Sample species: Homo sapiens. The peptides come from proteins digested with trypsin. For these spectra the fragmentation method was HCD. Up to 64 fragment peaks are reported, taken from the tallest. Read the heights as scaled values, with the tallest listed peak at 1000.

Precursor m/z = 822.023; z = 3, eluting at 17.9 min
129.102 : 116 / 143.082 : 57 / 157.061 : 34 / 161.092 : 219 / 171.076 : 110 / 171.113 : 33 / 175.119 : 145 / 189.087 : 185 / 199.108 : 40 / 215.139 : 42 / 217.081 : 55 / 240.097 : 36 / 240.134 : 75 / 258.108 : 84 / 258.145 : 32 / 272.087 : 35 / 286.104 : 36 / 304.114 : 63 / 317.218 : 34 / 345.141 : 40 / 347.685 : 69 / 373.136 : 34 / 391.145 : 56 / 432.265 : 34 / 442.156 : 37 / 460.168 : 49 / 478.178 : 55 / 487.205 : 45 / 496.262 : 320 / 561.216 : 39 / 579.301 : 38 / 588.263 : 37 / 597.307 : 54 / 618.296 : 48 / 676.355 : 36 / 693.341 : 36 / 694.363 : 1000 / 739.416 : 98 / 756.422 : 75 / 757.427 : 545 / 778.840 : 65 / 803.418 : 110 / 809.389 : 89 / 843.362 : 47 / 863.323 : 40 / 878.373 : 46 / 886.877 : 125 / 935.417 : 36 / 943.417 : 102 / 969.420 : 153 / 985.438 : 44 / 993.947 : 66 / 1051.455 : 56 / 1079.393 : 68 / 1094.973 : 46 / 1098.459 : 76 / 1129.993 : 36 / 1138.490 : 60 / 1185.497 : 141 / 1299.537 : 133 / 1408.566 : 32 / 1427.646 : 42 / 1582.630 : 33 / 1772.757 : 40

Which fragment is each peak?
175.119 (y1), 496.262 (y4), 597.307 (y5), 694.363 (y6), 347.685 (y6^2+), 809.389 (y7), 969.420 (y8), 1098.459 (y9), 1185.497 (y10), 1299.537 (y11), 778.840 (y13^2+), 843.362 (y14^2+), 1772.757 (y15), 886.877 (y15^2+), 943.417 (y16^2+), 993.947 (y17^2+), 1051.455 (y18^2+), 1094.973 (y19^2+), 1138.490 (y20^2+), 189.087 (b2), 478.178 (b5), 579.301 (y5-H2O), 676.355 (y6-H2O), 878.373 (y15-NH3^2+), 985.438 (y17-NH3^2+), 171.076 (b2-H2O), 258.108 (b3-H2O), 345.141 (b4-H2O), 460.168 (b5-H2O), 561.216 (b6-H2O), 161.092 (a2), 171.113 (internal-PT-CO), 199.108 (internal-PT), 215.139 (internal-TL), 217.081 (internal-DT), 240.134 (internal-EK-H2O), 258.145 (internal-EK), 286.104 (internal-SDT-H2O), 304.114 (internal-SDT), 391.145 (internal-SSDT)

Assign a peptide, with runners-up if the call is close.
TSSSDTLSEEKNSEC(+57.02)DPTPSHR (very strong)

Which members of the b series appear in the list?
b2 and b5.

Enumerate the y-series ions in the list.
y1, y4, y5, y6, y7, y8, y9, y10, y11, y13, y14, y15, y16, y17, y18, y19 and y20.